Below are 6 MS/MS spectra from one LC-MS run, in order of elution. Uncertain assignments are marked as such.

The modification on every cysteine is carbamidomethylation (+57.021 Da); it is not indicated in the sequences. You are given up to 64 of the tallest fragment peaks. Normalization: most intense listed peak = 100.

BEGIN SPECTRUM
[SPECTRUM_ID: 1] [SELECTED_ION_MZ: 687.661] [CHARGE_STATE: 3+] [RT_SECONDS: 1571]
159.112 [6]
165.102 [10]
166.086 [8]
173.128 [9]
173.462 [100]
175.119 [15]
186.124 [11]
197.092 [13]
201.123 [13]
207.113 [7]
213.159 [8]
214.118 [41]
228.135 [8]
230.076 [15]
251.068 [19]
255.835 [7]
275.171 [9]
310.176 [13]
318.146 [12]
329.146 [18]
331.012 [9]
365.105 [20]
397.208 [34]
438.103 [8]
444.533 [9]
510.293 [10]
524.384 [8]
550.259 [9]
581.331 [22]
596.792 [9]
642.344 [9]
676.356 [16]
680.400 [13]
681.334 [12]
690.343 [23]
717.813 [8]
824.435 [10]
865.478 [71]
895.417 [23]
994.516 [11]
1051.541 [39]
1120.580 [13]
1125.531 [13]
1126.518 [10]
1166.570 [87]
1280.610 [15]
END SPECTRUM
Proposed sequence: no confident match

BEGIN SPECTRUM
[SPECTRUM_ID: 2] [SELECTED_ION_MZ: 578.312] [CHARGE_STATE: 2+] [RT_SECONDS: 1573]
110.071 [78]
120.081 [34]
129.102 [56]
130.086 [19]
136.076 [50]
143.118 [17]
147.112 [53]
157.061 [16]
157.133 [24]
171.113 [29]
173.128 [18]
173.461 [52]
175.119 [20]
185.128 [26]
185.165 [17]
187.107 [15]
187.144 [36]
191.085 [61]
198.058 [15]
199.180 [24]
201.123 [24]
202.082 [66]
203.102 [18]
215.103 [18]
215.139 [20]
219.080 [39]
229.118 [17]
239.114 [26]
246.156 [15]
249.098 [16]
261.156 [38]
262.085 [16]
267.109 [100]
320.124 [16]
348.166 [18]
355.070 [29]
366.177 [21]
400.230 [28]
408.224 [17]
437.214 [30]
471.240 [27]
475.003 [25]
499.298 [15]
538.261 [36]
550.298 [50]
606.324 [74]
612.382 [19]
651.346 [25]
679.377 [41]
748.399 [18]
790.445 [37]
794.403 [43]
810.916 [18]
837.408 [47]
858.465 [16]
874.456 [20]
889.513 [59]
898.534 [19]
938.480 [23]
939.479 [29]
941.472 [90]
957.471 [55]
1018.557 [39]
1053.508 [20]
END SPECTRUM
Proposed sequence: unassigned

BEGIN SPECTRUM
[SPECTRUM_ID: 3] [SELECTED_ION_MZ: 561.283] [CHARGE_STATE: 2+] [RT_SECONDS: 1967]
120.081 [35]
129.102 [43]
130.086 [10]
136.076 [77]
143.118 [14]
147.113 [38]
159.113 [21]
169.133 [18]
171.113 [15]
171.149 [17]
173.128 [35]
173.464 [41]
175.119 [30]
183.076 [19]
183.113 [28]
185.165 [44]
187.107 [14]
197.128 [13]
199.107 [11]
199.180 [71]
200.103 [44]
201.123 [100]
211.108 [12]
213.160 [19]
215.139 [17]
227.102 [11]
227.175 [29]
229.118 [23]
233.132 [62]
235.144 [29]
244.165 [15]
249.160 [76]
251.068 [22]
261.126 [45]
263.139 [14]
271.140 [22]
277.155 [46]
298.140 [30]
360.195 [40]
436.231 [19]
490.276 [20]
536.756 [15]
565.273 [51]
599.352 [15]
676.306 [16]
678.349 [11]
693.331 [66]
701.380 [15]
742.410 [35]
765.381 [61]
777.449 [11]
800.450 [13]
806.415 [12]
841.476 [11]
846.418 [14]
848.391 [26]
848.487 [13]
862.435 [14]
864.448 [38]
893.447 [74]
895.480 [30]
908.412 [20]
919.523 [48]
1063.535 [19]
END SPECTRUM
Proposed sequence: EVSLQEFNR
Estimated probability: 95%
Chemical formula: C48H76N14O17
Bond coverage: 6 of 8
Peak identities:
175.119	y1
436.231	y3
565.273	y4
693.331	y5
806.415	y6
893.447	y7
229.118	b2
676.306	y5-17
211.108	b2-18
298.140	b3-18
201.123	a2
120.081	imm(F)

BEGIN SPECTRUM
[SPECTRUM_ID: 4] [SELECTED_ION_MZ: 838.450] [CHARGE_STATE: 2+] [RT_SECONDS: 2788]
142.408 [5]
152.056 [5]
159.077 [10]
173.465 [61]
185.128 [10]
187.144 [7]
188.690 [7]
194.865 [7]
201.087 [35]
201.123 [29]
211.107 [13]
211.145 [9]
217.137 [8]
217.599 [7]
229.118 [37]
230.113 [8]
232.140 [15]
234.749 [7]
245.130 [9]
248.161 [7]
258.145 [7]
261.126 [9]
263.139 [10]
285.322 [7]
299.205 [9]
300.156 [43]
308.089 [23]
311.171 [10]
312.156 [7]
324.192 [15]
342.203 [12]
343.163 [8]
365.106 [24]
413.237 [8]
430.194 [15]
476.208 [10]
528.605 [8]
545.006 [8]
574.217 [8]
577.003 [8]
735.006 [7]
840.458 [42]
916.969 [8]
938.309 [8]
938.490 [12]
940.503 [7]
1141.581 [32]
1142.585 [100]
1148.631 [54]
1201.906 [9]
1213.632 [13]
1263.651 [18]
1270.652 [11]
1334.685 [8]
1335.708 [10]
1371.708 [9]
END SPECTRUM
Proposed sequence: EVLADPIYNNTVVTK
Estimated probability: 90%
Chemical formula: C75H122N18O25
Bond coverage: 6 of 14
Peak identities:
248.161	y2
938.490	y8
1148.631	y10
1263.651	y11
1334.685	y12
229.118	b2
342.203	b3
413.237	b4
211.107	b2-18
324.192	b3-18
201.123	a2
300.156	internal-LAD

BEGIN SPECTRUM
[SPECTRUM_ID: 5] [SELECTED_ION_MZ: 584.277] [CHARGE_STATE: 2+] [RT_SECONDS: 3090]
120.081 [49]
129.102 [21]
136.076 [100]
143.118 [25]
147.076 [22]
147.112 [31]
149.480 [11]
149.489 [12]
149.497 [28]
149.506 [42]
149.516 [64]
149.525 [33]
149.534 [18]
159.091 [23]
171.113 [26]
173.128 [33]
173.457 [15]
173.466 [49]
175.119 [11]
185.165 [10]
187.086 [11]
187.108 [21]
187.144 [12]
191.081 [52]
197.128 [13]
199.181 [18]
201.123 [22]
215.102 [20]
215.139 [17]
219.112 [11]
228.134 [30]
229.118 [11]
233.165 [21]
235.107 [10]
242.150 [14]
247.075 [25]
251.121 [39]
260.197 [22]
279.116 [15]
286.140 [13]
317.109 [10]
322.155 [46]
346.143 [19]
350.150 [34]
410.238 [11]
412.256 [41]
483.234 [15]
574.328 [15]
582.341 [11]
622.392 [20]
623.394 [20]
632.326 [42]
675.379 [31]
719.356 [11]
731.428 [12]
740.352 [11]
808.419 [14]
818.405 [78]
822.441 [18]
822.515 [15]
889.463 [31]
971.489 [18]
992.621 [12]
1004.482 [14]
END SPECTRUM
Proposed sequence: YWWGEGELK
Estimated probability: 40%
Other candidates: YWWGEGEIK - 40%; none of these - 20%
Peak identities (top candidate):
147.112	y1
260.197	y2
632.326	y6
818.405	y7
1004.482	y8
350.150	b2
129.102	y1-18
322.155	a2
136.076	imm(Y)
159.091	imm(W)

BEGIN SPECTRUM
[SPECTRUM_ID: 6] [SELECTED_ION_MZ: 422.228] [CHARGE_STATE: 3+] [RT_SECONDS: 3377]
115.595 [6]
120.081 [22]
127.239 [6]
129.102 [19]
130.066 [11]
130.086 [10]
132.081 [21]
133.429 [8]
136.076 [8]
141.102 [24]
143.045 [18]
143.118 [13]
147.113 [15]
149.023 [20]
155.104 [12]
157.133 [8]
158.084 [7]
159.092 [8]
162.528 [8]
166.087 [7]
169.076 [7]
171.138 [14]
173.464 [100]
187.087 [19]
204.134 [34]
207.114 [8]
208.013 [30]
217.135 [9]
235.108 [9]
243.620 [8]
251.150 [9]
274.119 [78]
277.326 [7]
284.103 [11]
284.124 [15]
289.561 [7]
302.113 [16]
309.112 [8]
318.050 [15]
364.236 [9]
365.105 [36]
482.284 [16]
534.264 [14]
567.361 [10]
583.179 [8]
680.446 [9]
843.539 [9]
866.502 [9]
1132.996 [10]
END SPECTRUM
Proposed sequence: DWPADLHLIGK
Estimated probability: 95%
Chemical formula: C59H89N15O16
Bond coverage: 6 of 10
Peak identities:
147.113	y1
204.134	y2
567.361	y5
680.446	y6
866.502	y8
482.284	y9^2
302.113	b2
129.102	y1-18
130.086	y1-17
284.103	b2-18
274.119	a2
284.124	internal-PAD
364.236	internal-LHL
534.264	internal-PADLH
159.092	imm(W)

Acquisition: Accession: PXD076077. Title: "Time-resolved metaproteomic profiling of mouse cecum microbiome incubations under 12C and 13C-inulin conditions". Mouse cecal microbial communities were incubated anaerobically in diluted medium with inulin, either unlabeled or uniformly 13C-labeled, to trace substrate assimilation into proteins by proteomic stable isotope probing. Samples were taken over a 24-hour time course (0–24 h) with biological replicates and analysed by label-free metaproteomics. Digestion enzyme: trypsin. Run on Orbitrap Fusion, fragmented with HCD.